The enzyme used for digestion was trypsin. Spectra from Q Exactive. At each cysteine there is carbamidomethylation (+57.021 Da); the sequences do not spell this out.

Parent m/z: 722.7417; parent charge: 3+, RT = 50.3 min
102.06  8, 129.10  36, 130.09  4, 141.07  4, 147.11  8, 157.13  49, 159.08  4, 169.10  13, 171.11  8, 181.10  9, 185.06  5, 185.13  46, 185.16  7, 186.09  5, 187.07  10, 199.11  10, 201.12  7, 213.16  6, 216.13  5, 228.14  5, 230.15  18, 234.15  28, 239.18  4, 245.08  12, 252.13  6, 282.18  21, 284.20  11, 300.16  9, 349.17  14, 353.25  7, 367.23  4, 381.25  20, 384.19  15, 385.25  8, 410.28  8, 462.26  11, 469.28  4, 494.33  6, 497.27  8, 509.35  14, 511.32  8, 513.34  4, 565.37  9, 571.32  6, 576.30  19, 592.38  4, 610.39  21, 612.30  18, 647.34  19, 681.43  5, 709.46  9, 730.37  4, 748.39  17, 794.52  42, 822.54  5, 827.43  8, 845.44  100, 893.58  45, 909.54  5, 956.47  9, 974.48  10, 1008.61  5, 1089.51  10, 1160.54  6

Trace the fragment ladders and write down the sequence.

A precursor at m/z 722.7417 with charge 3+ means a neutral mass of 2165.203 Da.

Series: y; read from: C-terminus; start: water plus a proton (19.018):
y1 147.11: +128.09 = K
y2 234.15: +87.04 = S
y3 349.17: +115.02 = D
y4 462.26: +113.09 = L/I
y5 576.30: +114.04 = N
y6 647.34: +71.04 = A
y7 748.39: +101.05 = T
y8 845.44: +97.05 = P
y9 974.48: +129.04 = E
y10 1089.51: +115.03 = D
y11 1160.54: +71.03 = A
Last y ion to MH+: 1005.67 = an open gap

We read the b series from the N-terminus, starting from a proton (1.007):
b2 185.13: +184.12 = perhaps A + L/I (order unknown)
b3 284.20: +99.07 = V
b4 385.25: +101.05 = T
b5 513.34: +128.09 = K
b6 610.39: +97.05 = P
b7 681.43: +71.04 = A
b8 794.52: +113.09 = L/I
b9 893.58: +99.06 = V

From b 893.58, y 1160.54 and the neutral mass: 113.10 = L/I

Combined: (184.12 Da)VTKPALVLADEPTANLDSK. These steps give only the mass of each gap. I and L are not distinguished.

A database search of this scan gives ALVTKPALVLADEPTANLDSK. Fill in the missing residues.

The gap of 184.12 is AL, calculated 184.121.
Total: 2165.194 Da calculated, 2165.203 Da from the precursor.

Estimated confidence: 0.99
Annotated peaks:
845.44  y8
157.13  a2
185.13  b2
893.58  b9
794.52  b8
129.10  y1-H2O
234.15  y2
282.18  int. PAL
610.39  b6
381.25  int. PALV
576.30  y5
647.34  y6
230.15  int. TK
612.30  int. PTANLD
748.39  y7
384.19  int. PTAN
349.17  y3
169.10  int. PA
245.08  int. DE
462.26  y4
284.20  b3
974.48  y9
187.07  int. AD
199.11  int. PT
1089.51  y10
181.10  int. PT-H2O
956.47  y9-H2O
300.16  int. LAD
565.37  int. PALVLA
102.06  imm E
385.25  b4
147.11  y1
410.28  int. KPAL
827.43  y16^2+
497.27  int. PTANL
171.11  int. PT-CO
201.12  int. VT
185.16  int. LV-CO
1160.54  y11
494.33  int. PALVL
213.16  int. LV
228.14  int. NL
186.09  int. AN
681.43  b7
216.13  y2-H2O
513.34  b5
130.09  y1-NH3
159.08  int. AD-CO
367.23  b4-H2O
592.38  b6-H2O
730.37  y7-H2O